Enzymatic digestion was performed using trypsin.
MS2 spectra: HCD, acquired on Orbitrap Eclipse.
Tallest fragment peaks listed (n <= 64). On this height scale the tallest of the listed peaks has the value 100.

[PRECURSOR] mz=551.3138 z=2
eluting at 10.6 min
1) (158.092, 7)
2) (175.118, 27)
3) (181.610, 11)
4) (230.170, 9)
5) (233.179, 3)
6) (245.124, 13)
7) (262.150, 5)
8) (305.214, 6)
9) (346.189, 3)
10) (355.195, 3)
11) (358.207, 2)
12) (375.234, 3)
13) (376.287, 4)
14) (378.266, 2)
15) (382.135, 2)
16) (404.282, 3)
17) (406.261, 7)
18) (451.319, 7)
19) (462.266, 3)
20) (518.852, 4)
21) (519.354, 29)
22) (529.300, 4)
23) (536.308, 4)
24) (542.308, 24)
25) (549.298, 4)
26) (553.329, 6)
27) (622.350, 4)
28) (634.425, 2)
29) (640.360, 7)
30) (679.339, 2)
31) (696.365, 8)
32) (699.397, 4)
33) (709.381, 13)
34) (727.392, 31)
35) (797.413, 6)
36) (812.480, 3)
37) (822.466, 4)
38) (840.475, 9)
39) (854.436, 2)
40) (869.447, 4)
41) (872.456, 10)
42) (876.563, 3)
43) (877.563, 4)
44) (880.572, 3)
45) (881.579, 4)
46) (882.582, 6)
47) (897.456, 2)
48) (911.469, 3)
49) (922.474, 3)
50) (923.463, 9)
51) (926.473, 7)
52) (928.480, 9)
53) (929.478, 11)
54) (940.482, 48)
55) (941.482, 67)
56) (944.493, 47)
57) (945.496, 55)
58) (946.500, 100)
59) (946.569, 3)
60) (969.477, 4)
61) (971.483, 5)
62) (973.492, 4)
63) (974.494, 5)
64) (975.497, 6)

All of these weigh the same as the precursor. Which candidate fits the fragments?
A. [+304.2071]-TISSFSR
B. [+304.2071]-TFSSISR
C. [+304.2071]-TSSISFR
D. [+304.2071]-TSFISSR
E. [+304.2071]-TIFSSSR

B, peptide [+304.2071]-TFSSISR. b and y ions that find a matching peak: 6 for A, 11 for B, 3 for C, 7 for D and 6 for E.

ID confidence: 0.99
Peak identities: 158.092 is y1-NH3 | 175.118 is y1 | 245.124 is y2-NH3 | 262.150 is y2 | 305.214 is intact tag | 358.207 is y3-NH3 | 375.234 is y3 | 378.266 is a1 | 406.261 is b1 | 462.266 is y4 | 542.308 is prec-H2O²⁺ | 549.298 is y5 | 553.329 is b2 | 622.350 is b3-H2O | 640.360 is b3 | 679.339 is y6-NH3 | 696.365 is y6 | 699.397 is a4 | 709.381 is b4-H2O | 727.392 is b4 | 812.480 is a5 | 822.466 is b5-H2O | 840.475 is b5